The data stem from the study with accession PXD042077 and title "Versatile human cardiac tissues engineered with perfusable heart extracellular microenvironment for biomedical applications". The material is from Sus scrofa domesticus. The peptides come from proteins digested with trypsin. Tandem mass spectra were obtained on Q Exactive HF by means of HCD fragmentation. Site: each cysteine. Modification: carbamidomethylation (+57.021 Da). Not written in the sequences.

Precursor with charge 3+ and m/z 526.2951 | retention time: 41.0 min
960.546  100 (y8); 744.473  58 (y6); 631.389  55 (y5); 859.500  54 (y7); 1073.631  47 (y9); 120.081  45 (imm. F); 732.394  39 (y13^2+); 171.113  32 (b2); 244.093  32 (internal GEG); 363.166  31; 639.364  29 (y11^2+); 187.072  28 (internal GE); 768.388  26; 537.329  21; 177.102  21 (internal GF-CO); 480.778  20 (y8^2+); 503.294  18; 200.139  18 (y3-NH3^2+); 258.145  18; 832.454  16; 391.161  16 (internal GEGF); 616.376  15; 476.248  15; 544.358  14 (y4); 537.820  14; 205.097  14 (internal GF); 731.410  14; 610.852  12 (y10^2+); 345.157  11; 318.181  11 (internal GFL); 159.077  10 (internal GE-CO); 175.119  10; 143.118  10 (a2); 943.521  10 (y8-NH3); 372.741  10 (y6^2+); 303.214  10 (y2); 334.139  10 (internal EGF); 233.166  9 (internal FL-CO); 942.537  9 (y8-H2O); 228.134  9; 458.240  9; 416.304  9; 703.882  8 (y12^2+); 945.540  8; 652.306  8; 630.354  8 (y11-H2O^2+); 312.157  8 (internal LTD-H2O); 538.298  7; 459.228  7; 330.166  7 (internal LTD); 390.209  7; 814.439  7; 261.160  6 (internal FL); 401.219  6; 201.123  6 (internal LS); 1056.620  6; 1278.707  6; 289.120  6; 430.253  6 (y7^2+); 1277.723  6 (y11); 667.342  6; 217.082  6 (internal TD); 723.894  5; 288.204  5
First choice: IGEGFLTDLSQLRK
Confidence in the match: 99%
Not ruled out: none
Precursor error: +0.9 ppm
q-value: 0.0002
Stretches of unproven order: Q11-L12, R13-K14